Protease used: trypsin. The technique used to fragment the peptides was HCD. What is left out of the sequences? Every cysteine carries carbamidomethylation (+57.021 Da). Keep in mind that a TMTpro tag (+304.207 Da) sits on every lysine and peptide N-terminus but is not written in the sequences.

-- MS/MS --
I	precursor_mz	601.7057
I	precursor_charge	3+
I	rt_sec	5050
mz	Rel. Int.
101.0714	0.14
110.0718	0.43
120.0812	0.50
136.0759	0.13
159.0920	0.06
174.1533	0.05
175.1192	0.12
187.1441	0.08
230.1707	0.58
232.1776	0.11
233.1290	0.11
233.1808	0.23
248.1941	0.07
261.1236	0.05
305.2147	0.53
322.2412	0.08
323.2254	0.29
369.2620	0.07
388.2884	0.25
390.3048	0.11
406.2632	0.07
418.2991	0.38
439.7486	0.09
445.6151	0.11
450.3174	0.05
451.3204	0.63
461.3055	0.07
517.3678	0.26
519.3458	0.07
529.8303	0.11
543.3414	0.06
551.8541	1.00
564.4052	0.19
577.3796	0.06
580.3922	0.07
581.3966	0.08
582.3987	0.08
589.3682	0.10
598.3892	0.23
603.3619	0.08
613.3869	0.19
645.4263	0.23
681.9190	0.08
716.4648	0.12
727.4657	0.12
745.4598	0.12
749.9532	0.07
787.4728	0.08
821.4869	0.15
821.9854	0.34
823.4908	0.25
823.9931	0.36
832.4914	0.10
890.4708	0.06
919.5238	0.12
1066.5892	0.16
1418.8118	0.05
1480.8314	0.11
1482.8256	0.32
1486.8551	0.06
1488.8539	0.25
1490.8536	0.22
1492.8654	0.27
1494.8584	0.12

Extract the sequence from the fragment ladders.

In neutral form, the 3+ precursor at m/z 601.7057 has a mass of 1802.095 Da.

y fragments, read from the C-terminus, starting with one water and one proton (19.018):
y1 451.3204: +432.3026 = K(+304.21)
y2 598.3892: +147.0688 = F
y3 745.4598: +147.0706 = F
y4 832.4914: +87.0316 = S
y5 919.5238: +87.0324 = S
y6 1066.5892: +147.0654 = F
Gap from the last y ion to MH+: 736.51 = K(+304.21) with the terminal +304.21

KFSSFFK is the matched peptide, and its calculated mass is 1802.091 Da.

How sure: 0.99
Explained peaks: [(120.0812, "immonium F"), (305.2147, "tag ion"), (369.2620, "b1++"), (451.3204, "y1"), (529.8303, "b4++"), (598.3892, "y2"), (603.3619, "b5++"), (745.4598, "y3"), (832.4914, "y4"), (919.5238, "y5"), (1066.5892, "y6")]